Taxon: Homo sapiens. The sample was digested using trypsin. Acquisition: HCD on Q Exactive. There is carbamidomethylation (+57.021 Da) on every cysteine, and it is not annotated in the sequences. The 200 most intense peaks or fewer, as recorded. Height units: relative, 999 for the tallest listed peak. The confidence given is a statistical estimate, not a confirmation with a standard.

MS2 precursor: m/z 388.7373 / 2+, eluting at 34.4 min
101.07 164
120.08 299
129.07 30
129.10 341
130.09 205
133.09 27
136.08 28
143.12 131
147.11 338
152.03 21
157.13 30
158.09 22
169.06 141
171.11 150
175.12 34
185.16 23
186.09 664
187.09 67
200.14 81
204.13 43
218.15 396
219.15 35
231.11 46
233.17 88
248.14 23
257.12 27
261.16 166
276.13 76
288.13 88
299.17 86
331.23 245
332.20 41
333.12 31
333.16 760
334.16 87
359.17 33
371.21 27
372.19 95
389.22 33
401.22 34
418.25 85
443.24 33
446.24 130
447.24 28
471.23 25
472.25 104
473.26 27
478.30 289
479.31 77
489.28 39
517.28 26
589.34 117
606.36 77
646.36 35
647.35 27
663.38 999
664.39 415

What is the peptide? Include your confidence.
{"IGQFLAK": 0.99}

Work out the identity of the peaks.
147.11 y1, 218.15 y2, 331.23 y3, 478.30 y4, 606.36 y5, 663.38 y6, 332.20 y6^2, 171.11 b2, 299.17 b3, 446.24 b4, 129.10 y1-18, 130.09 y1-17, 200.14 y2-18, 589.34 y5-17, 646.36 y6-17, 143.12 a2, 418.25 a4, 158.09 int(GQ-28), 186.09 int(GQ), 233.17 int(FL-28), 248.14 int(QF-28), 261.16 int(FL), 276.13 int(QF), 333.16 int(GQF), 389.22 int(QFL), 101.07 immonium Q, 120.08 immonium F, 187.09 int(GQ)+i, 219.15 y2+i, 334.16 int(GQF)+i, 447.24 b4+i, 479.31 y4+i, 664.39 y6+i

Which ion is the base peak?
At m/z 663.38: y6, corresponding to the last 6 residues (GQFLAK), charge 1+.

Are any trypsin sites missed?
Count: 0.

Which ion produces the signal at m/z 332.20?
mz=332.20; ion=y6^2; description=the last 6 residues (GQFLAK), charge 2+